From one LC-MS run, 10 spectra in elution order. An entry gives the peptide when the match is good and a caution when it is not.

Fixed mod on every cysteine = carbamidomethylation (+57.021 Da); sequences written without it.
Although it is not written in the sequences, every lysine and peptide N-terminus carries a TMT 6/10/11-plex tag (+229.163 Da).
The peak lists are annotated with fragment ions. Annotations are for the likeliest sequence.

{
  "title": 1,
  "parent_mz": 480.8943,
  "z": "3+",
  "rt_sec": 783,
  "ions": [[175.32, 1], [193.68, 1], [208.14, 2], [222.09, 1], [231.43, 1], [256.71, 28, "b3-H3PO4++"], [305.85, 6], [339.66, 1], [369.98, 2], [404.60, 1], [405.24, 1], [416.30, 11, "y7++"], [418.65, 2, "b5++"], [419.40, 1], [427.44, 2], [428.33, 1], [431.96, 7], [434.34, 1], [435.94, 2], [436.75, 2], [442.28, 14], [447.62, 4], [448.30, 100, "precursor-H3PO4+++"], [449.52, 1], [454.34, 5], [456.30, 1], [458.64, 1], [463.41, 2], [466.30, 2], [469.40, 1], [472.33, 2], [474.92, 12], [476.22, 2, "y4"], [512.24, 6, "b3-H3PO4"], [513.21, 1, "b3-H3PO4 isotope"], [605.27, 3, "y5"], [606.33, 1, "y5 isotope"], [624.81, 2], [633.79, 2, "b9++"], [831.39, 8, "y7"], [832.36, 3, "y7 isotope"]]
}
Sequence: RGS(ph)PEEATER
Confidence: near certain
Not ruled out: none
Mods: phosphorylation on S3
Precursor error: +0.1 ppm
Matched intensity: 68%
Cleavages seen: 4 of 9
Organism: Mus musculus
Measured neutral mass: 1439.661 Da
Residues whose order the peaks leave open: R1-S3, P4-E5, A7-E9

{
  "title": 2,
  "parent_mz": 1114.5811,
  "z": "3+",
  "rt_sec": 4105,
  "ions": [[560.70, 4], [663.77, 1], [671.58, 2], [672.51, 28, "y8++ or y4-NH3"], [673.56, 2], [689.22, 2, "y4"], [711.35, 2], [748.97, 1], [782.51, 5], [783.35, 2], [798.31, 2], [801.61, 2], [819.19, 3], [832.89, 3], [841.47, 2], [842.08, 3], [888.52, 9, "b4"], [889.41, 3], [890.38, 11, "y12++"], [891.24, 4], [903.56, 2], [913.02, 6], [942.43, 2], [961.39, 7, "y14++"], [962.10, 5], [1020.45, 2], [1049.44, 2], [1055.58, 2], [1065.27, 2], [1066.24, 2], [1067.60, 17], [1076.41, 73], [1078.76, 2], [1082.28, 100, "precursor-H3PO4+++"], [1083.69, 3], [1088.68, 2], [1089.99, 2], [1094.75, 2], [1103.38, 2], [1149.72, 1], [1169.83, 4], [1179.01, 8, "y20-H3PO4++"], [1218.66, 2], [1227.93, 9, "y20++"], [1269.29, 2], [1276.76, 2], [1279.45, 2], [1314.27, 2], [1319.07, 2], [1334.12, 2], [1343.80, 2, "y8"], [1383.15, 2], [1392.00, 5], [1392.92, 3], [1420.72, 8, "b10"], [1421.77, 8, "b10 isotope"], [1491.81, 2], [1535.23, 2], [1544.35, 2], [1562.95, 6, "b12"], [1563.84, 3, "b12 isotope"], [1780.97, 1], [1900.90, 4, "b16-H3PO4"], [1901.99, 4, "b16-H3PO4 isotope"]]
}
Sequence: KEGDGSATTDAAPATS(ph)PKAEEPSK
Confidence: very likely
Not ruled out: KEGDGSATTDAAPAT(ph)SPKAEEPSK (long shot)
Positional isomers that this scan does not fully resolve.
Mods: phosphorylation on S16
Precursor error: +0.1 ppm
Matched intensity: 51%
Cleavages seen: 5 of 23
Organism: Mus musculus
Measured neutral mass: 3340.721 Da
Residues whose order the peaks leave open: K1-D4, G5-D10, P13-S16, P17-E20, E21-K24

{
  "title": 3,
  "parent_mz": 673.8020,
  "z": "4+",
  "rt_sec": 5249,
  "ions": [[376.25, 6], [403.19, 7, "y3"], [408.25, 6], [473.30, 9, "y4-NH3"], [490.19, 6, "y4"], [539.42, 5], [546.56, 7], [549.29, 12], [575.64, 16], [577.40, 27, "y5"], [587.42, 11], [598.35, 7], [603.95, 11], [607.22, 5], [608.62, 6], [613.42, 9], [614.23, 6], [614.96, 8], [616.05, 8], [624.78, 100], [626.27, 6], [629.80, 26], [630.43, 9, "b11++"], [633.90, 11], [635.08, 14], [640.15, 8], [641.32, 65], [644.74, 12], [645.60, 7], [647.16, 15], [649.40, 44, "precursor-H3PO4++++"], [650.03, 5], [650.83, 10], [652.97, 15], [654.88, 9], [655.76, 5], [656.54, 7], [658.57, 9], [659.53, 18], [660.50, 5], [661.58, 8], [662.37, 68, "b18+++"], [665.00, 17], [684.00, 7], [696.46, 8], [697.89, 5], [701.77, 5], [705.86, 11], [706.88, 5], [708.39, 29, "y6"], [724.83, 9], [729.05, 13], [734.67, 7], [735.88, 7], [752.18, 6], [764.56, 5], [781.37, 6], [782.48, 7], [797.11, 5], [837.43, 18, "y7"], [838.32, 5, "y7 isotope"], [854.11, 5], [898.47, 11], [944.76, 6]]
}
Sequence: ASPALGSGHHDGSGDS(ph)LEMSSLDR
Confidence: toss-up
Not ruled out: AS(ph)PALGSGHHDGSGDSLEMSSLDR (long shot); ASPALGSGHHDGS(ph)GDSLEMSSLDR (long shot); ASPALGS(ph)GHHDGSGDSLEMSSLDR (long shot)
Positional isomers that this scan does not fully resolve.
Measured neutral mass: 2691.179 Da

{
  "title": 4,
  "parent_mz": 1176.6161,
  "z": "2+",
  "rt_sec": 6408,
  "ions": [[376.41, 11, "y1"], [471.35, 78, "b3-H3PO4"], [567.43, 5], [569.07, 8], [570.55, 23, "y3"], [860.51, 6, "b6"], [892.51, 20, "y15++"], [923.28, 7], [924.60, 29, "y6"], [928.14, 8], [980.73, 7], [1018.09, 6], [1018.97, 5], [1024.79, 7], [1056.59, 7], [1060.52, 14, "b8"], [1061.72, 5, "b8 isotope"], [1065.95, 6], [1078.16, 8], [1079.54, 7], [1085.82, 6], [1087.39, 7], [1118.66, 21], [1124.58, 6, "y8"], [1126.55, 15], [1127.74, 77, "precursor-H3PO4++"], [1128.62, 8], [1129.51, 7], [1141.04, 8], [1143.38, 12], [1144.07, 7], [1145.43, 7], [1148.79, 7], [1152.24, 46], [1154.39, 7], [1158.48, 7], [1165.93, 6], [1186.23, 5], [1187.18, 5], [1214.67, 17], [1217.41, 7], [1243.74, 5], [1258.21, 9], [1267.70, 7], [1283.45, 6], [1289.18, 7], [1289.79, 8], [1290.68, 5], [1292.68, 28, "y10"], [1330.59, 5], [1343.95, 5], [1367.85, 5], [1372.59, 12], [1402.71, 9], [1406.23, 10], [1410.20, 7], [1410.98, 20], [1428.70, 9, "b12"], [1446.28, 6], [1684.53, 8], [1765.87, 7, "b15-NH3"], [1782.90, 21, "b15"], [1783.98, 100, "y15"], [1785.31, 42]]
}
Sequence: SAT(ph)PPPAEPASLPQEPPK
Confidence: likely
Not ruled out: S(ph)ATPPPAEPASLPQEPPK (long shot)
Positional isomers that this scan does not fully resolve.
Organism: Mus musculus
Measured neutral mass: 2351.218 Da

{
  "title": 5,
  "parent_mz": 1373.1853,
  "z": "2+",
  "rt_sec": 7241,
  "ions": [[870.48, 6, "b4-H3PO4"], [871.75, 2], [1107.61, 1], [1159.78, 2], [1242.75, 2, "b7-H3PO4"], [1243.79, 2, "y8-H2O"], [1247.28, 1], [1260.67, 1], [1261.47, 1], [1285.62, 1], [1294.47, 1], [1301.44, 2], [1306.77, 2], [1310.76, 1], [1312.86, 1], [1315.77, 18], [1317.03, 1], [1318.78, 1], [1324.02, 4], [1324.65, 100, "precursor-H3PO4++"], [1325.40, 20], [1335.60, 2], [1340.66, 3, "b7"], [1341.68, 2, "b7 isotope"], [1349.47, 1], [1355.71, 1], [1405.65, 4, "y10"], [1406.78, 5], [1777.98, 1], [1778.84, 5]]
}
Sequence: TIKS(ph)PCDSGYSYETIEK
Confidence: very likely
Not ruled out: T(ph)IKSPCDSGYSYETIEK (long shot)
Positional isomers that this scan does not fully resolve.
Mods: phosphorylation on S4
Precursor error: -1.0 ppm
Matched intensity: 61%
Cleavages seen: 1 of 16
Organism: Mus musculus
Measured neutral mass: 2744.356 Da
Residues whose order the peaks leave open: T1-D7, S8-K17

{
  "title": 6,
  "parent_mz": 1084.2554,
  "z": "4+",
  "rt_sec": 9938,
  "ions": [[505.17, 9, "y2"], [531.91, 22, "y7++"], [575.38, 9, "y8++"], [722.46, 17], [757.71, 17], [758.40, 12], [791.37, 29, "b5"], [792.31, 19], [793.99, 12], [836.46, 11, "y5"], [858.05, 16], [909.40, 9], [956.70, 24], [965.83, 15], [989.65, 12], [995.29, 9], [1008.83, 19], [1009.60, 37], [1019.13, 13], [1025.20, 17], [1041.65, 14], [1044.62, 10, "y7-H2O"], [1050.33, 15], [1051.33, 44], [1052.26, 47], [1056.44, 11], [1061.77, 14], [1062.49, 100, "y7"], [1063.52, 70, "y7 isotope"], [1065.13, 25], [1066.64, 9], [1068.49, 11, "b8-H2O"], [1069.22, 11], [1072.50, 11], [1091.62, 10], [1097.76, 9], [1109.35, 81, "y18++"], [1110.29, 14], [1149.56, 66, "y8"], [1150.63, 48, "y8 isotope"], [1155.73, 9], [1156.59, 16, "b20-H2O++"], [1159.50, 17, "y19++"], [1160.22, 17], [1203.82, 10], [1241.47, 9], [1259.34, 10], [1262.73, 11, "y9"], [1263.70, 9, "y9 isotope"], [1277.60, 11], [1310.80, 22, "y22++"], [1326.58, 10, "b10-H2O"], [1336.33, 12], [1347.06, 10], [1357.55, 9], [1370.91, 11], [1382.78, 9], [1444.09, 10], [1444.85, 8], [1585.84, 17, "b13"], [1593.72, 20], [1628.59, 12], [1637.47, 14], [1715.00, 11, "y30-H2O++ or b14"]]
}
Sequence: APS(ph)PEPPTEEVAAETNSTPDDLEAQDALSPETTEEK
Confidence: very likely
Not ruled out: none
Mods: phosphorylation on S3
Precursor error: -0.3 ppm
Matched intensity: 47%
Cleavages seen: 10 of 35
Organism: Mus musculus
Measured neutral mass: 4332.992 Da
Residues whose order the peaks leave open: A1-E5, P6-A13, T15-S17, P19-A27, P30-E31, T32-E34, E35-K36

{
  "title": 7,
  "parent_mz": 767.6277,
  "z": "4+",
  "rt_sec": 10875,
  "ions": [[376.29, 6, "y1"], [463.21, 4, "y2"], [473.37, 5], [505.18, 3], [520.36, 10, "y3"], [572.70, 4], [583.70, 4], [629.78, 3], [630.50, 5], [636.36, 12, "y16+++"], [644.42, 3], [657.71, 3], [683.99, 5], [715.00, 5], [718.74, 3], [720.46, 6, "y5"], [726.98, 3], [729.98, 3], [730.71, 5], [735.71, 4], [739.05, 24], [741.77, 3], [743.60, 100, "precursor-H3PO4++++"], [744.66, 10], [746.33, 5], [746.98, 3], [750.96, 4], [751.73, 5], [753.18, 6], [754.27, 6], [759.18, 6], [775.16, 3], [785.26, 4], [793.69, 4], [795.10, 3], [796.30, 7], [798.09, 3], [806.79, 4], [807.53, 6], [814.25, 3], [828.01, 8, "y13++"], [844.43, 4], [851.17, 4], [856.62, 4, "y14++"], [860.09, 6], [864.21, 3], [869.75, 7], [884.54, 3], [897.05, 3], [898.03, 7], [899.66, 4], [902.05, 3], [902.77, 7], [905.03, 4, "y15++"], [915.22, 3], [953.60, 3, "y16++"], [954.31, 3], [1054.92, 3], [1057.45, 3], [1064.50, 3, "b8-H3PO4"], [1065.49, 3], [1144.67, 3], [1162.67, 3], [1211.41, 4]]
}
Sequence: LEASYS(ph)DSPPGEEDLLVHVAEGSK
Confidence: toss-up
Not ruled out: LEASYSDS(ph)PPGEEDLLVHVAEGSK (long shot); LEAS(ph)YSDSPPGEEDLLVHVAEGSK (long shot)
Positional isomers that this scan does not fully resolve.
Organism: Mus musculus
Measured neutral mass: 3066.482 Da

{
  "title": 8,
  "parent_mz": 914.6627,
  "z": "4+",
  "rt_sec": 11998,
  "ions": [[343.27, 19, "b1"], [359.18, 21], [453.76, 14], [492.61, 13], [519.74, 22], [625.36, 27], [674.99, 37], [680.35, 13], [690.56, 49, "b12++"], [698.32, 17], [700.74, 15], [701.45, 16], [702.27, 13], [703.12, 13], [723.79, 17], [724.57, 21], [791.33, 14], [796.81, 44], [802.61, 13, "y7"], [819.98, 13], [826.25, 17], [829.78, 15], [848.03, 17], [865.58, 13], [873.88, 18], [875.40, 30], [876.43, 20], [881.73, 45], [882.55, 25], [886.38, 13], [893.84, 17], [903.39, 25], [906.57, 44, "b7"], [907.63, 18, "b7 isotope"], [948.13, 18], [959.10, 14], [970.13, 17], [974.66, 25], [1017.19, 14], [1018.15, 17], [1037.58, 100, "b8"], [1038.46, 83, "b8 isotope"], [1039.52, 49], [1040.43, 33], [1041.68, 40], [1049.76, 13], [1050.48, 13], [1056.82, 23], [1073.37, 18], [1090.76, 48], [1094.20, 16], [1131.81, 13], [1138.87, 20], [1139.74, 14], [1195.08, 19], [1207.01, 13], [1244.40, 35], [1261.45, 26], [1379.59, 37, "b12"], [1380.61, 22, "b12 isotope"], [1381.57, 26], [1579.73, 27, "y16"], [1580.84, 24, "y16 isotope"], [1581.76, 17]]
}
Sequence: LYQSAGGMPGGMPGGFPGGGAPPSGGASS(ph)GPTIEEVD
Confidence: long shot
Not ruled out: LYQSAGGMPGGMPGGFPGGGAPPSGGAS(ph)SGPTIEEVD (long shot); LYQSAGGMPGGMPGGFPGGGAPPSGGASSGPT(ph)IEEVD (long shot); LYQSAGGMPGGMPGGFPGGGAPPS(ph)GGASSGPTIEEVD (long shot)
Positional isomers that this scan does not fully resolve.
Measured neutral mass: 3654.622 Da

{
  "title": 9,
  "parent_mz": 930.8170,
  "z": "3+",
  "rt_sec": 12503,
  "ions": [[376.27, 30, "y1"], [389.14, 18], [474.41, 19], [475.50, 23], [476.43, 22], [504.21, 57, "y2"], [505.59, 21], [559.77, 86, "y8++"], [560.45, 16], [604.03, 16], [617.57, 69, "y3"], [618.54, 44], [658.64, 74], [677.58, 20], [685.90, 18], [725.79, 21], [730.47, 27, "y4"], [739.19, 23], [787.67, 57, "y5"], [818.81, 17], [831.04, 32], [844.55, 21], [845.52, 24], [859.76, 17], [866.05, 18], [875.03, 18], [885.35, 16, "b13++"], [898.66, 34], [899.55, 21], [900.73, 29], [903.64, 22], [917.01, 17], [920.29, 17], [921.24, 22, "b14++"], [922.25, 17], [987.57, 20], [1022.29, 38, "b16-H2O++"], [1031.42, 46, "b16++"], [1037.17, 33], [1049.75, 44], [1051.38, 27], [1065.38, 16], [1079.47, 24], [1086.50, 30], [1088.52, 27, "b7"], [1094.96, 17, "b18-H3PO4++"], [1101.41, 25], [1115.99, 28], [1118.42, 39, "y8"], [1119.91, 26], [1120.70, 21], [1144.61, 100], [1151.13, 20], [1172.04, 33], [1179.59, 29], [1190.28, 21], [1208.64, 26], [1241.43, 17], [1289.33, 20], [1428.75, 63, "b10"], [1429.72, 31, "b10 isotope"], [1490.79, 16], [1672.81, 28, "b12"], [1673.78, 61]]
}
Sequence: SLS(ph)QSFENLLDEPAYGLIQK
Confidence: toss-up
Not ruled out: SLSQS(ph)FENLLDEPAYGLIQK (toss-up); S(ph)LSQSFENLLDEPAYGLIQK (long shot)
Positional isomers that this scan does not fully resolve.
Organism: Mus musculus
Measured neutral mass: 2789.429 Da

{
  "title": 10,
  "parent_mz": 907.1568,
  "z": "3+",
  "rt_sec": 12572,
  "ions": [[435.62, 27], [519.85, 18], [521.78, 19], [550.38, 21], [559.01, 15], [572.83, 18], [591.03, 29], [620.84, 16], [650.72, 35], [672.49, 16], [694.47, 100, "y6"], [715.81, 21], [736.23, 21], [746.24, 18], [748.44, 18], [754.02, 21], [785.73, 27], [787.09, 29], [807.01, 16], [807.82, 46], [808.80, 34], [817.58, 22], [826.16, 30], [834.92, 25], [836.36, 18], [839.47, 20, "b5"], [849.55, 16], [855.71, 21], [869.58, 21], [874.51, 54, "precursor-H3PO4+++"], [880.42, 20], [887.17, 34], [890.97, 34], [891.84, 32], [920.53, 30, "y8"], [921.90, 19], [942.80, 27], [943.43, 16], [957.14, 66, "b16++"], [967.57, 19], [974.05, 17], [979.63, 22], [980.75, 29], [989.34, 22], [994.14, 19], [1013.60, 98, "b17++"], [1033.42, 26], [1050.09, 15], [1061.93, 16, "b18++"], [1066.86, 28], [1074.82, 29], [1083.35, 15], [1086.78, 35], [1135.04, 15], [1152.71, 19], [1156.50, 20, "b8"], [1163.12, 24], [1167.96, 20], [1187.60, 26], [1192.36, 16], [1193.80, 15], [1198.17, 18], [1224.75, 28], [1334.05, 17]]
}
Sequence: SES(ph)PEPGYVVTSSGLLLPVLLPR
Confidence: toss-up
Not ruled out: SESPEPGY(ph)VVTSSGLLLPVLLPR (long shot)
Positional isomers that this scan does not fully resolve.
Measured neutral mass: 2718.449 Da

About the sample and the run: Organism of origin: Mus musculus. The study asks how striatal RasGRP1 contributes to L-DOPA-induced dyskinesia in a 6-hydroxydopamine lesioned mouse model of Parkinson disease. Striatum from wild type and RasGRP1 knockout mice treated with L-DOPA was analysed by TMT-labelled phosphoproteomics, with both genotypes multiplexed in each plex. Experimental condition: material: striatum; treatment: L-DOPA; extract: phosphopeptide enrichment (Fe-NTA). Proteins were proteolysed with trypsin. These are CID spectra acquired on Orbitrap Fusion. The fragment scans are low resolution (about ±0.5 m/z).